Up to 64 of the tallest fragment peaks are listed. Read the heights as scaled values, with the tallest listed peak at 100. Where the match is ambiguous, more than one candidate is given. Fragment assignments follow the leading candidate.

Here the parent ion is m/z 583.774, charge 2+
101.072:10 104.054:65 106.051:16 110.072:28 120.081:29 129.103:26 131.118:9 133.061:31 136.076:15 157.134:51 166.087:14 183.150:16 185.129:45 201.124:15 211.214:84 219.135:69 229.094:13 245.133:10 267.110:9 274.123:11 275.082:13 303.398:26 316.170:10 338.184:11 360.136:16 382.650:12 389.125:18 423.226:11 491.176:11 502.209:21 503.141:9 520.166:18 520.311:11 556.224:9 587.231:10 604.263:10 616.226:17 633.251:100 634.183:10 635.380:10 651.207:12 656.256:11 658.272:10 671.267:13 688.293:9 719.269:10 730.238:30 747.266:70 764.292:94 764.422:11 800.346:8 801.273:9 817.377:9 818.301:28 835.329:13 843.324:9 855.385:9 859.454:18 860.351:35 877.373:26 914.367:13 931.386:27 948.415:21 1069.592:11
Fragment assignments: 106.051 = y1+ +S; 219.135 = y2+ +I; 274.123 = b2+ +LC(+57.02); 502.209 = b4+ +NN; 633.251 = b5+ +M; 764.292 = b6+ +M; 877.373 = b7+ +L; 948.415 = b8+ +A; 201.124 = y2-H2O+; 616.226 = b5-NH3+; 747.266 = b6-NH3+; 860.351 = b7-NH3+; 931.386 = b8-NH3+; 157.134 = internal LA-CO; 185.129 = internal LA; 229.094 = internal NN; 245.133 = internal ML; 275.082 = internal C(+57.02)N; 316.170 = internal MLA; 360.136 = internal NNM; 389.125 = internal C(+57.02)NN; 491.176 = internal NNMM; 520.166 = internal C(+57.02)NNM; 104.054 = M immonium
Potential peptides:
- LC(+57.02)NNMMLAIS	99%
Formula: C47H83N13O15S3
Matched intensity: 56%
Cleavages seen: 7 of 9
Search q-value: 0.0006
Cleavage: one end was not made by the enzyme
Stretches of unproven order: L1-C2

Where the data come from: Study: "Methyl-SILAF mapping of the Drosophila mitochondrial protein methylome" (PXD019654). The sample derives from Drosophila melanogaster. The digesting enzyme was trypsin. Ion dissociation was performed by HCD.